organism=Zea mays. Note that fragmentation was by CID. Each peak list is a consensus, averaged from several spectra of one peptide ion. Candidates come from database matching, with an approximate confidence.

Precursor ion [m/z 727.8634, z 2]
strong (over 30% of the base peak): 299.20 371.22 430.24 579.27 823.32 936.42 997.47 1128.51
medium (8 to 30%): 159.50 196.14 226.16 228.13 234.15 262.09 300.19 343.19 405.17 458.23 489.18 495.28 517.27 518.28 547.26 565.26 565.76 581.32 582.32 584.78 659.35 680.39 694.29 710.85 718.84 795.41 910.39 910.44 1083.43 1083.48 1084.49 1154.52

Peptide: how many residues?
Residues: 14.

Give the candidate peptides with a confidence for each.
GLGVMSDDVSFLSK
ID confidence: very strong

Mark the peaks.
997.47 is y9 | 1128.51 is y10 | 430.24 is a5 | 910.44 is y8 | 458.23 is b5 | 718.84 is precursor-H2O++ | 228.13 is b3 | 581.32 is y5 | 680.39 is y6 | 234.15 is y2 | 795.41 is y7 | 582.32 is y5 13C

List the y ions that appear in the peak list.
y2, y5, y6, y7, y8, y9 and y10.

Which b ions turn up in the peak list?
b3 and b5.

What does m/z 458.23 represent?
The ion b5 gives the peak at m/z 458.23; it corresponds to the first 5 residues (GLGVM), charge 1+.